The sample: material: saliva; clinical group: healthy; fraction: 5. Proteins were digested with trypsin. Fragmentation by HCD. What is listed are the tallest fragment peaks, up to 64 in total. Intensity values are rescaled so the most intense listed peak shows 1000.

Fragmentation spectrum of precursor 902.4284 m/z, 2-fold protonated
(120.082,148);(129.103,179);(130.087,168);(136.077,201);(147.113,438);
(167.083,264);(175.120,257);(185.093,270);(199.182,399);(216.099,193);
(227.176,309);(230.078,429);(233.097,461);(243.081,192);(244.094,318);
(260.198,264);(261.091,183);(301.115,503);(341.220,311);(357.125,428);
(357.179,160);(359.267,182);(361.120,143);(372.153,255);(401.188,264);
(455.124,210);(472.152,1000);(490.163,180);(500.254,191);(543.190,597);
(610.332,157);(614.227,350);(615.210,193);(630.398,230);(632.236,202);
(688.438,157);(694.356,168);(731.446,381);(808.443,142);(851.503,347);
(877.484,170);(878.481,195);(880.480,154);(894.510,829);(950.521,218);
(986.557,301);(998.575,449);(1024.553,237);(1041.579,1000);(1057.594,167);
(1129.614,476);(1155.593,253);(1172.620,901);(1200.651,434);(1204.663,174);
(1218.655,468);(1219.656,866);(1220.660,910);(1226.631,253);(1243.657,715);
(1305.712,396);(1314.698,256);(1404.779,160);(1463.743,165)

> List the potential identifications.
EMNDAAMFYTN[+0.9840]RVLK
Match confidence: near certain

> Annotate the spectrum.
imm. F = 120.082 | y1-H2O = 129.103 | y1-NH3 = 130.087 | imm. Y = 136.077 | y1 = 147.113 | int ND = 230.078 | a2 = 233.097 | b2-H2O = 243.081 | y2 = 260.198 | b2 = 261.091 | int NDA = 301.115 | b3-H2O = 357.125 | y3 = 359.267 | int MND = 361.120 | int NDAA = 372.153 | b4-H2O = 472.152 | b4 = 490.163 | b5-H2O = 543.190 | b6-H2O = 614.227 | b6-NH3 = 615.210 | y5 = 630.398 | b6 = 632.236 | y6 = 731.446 | y7-NH3 = 877.484 | y7 = 894.510 | y8-NH3 = 1024.553 | y8 = 1041.579 | y9-NH3 = 1155.593 | y9 = 1172.620 | y10-NH3 = 1226.631 | y10 = 1243.657 | y11 = 1314.698
Probably co-isolated: PGM[+15.9949]VVTFAPVNVTTEVK, charge 2, m/z 902.98; its peaks: b4 = 401.188 | b5 = 500.254 | y9 = 986.557 | y10 = 1057.594 | y11 = 1204.663 | y12 = 1305.712 | y13 = 1404.779